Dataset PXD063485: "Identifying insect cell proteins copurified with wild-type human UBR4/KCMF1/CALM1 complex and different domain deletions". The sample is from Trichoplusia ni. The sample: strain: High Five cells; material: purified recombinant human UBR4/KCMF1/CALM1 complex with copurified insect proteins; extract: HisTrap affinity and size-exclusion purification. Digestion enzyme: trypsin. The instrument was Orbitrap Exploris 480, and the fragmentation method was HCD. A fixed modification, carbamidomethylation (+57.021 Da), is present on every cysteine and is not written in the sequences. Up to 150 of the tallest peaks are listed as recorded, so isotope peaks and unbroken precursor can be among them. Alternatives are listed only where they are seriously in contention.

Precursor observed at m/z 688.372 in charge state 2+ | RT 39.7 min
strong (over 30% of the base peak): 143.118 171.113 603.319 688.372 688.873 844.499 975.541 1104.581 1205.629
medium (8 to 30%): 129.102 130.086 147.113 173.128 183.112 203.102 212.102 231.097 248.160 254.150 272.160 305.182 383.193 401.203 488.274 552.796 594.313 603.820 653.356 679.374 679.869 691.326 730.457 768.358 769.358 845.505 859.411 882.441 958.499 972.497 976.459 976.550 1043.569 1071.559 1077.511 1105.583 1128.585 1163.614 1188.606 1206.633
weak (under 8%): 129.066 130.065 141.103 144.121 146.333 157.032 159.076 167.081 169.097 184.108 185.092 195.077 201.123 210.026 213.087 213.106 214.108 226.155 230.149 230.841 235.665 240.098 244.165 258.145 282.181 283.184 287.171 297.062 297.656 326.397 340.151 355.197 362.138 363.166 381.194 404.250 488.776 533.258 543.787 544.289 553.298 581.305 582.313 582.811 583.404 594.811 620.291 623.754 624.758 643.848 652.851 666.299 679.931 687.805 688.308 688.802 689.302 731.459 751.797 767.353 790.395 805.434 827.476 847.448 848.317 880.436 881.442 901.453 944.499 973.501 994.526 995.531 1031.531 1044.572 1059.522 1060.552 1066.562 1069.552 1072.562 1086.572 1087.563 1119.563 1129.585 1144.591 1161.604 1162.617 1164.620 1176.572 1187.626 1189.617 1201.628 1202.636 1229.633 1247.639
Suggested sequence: AVTEMNGRIVGTK
Conf.: 0.99
Elemental formula: C57H102N18O19S; Calculated monoisotopic mass: 1374.7289 Da; Intensity explained: 73%; Bonds covered: 11 of 12; Protein: Polyadenylate-binding protein (LOC113496349, A0A7E5VT50); Protein positions: 351-363; Organism: Trichoplusia ni; Measured neutral mass: 1374.729 Da; Order not fixed by the main ion series: G7-R8
Marked peaks: 129.102: y1-H2O, 130.086: y1-NH3, 143.118: a2, 144.121: a2 M+1, 147.113: y1, 159.076: internal GT, 171.113: b2, 173.128: internal VT-CO, 183.112: internal VT-H2O, 201.123: internal VT, 203.102: internal TE-CO, 213.087: internal TE-H2O, 230.149: y2-H2O, 231.097: internal TE, 244.165: a3, 248.160: y2, 254.150: b3-H2O, 258.145: internal VGT, 272.160: b3, 287.171: y3-H2O, 305.182: y3, 362.138: internal TEM, 383.193: b4-H2O, 401.203: b4, 404.250: y4, 488.274: y9++, 488.776: y9++ M+1, 543.787: y10-H2O++, 544.289: y10-H2O++ M+1, 552.796: y10++, 553.298: y10++ M+1, 594.313: y11-H2O++, 594.811: y11-H2O++ M+1, 603.319: y11++, 603.820: y11++ M+1, 643.848: y12-H2O++, 652.851: y12++, 653.356: y12++ M+1, 688.372: parent++, 688.873: parent++ M+1, 730.457: y7, 731.459: y7 M+1, 827.476: y8-NH3, 844.499: y8, 845.505: y8 M+1, 859.411: b8, 944.499: a9, 972.497: b9, 973.501: b9 M+1, 975.541: y9, 976.550: y9 M+1, 1043.569: a10, 1044.572: a10 M+1, 1071.559: b10, 1072.562: b10 M+1, 1086.572: y10-H2O, 1104.581: y10, 1105.583: y10 M+1, 1128.585: b11, 1129.585: b11 M+1, 1187.626: y11-H2O, 1188.606: y11-NH3, 1189.617: y11-NH3 M+1, 1201.628: a12, 1202.636: a12 M+1, 1205.629: y11, 1206.633: y11 M+1, 1229.633: b12